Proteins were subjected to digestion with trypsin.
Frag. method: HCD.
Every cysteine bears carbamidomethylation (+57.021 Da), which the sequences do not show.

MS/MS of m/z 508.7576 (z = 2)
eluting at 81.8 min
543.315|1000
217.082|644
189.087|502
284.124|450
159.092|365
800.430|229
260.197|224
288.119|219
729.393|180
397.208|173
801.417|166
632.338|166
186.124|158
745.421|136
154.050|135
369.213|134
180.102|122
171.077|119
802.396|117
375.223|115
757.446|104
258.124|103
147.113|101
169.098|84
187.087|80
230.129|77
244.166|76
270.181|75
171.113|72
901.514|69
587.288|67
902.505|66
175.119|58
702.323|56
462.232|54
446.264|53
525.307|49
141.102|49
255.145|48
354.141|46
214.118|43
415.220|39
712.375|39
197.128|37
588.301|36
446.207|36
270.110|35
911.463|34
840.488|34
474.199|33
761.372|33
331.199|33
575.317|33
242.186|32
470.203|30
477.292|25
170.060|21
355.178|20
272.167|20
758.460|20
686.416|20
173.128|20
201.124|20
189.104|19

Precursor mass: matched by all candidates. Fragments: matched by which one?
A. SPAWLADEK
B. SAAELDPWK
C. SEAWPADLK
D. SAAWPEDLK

C; SEAWPADLK.

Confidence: 99%
Ion assignments: 141.102 is internal PA-CO | 147.113 is y1 | 159.092 is imm(W) | 169.098 is internal PA | 189.087 is a2 | 217.082 is b2 | 230.129 is internal AW-CO | 242.186 is y2-H2O | 258.124 is internal AW | 260.197 is y2 | 270.110 is b3-H2O | 284.124 is internal PAD | 288.119 is b3 | 355.178 is internal AWP | 375.223 is y3 | 397.208 is internal PADL | 446.207 is a4 | 446.264 is y4 | 470.203 is internal WPAD | 474.199 is b4 | 525.307 is y5-H2O | 543.315 is y5 | 729.393 is y6 | 800.430 is y7 | 911.463 is y8-H2O
Likely also present: IGVLGLNGSGK, charge 2, m/z 507.80; its peaks: 171.113 is b2 | 270.181 is b3 | 462.232 is y5 | 575.317 is y6 | 632.338 is y7 | 745.421 is y8 | 901.514 is y10